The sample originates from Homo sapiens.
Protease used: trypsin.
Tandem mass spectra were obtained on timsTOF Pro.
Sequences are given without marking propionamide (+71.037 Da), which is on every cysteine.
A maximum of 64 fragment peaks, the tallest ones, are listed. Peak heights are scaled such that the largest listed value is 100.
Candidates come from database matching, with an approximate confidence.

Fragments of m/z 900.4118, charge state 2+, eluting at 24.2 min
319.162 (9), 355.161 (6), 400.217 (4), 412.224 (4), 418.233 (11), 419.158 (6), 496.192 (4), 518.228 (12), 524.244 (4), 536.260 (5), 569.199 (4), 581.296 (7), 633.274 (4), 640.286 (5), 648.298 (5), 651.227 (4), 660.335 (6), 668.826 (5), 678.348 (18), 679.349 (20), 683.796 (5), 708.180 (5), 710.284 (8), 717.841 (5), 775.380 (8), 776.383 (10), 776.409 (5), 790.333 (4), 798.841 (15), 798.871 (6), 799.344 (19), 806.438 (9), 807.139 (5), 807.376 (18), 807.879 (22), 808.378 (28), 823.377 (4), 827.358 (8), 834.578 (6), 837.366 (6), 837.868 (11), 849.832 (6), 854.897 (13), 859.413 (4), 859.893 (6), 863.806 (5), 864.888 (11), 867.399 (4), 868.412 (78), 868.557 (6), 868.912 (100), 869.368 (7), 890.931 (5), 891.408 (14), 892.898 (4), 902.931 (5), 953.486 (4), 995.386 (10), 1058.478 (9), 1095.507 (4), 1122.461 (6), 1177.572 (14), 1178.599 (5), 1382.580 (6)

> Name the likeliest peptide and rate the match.
ADYCVSHM[+15.9949]KPYVDGK - 99%

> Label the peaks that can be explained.
y3 = 319.162; y4-H2O = 400.217; y4 = 418.233; y5 = 581.296; y6-H2O = 660.335; y6 = 678.348; b6 = 710.284; y13-CH4SO²⁺ = 775.380; b13-NH3²⁺ = 790.333; b13²⁺ = 798.841; y13-NH3²⁺ = 798.871; b13²⁺ iso1 = 799.344; y7 = 806.438; y13²⁺ = 807.376; y13²⁺ iso1 = 807.879; y13²⁺ iso2 = 808.378; b14²⁺ = 827.358; y14²⁺ = 864.888; prec-CH4SO²⁺ = 868.412; prec-CH4SO²⁺ iso1 = 868.912; prec-H2O²⁺ = 891.408; y8 = 953.486; b9-CH4SO = 1058.478; b9 = 1122.461; y10 = 1177.572; b11 = 1382.580

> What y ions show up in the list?
y3, y4, y5, y6, y7, y8, y10, y13 and y14.

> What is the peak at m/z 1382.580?
The ion observed at m/z 1382.580 is b11. It represents the first 11 residues (ADYCVSHMKPY), charge 1+.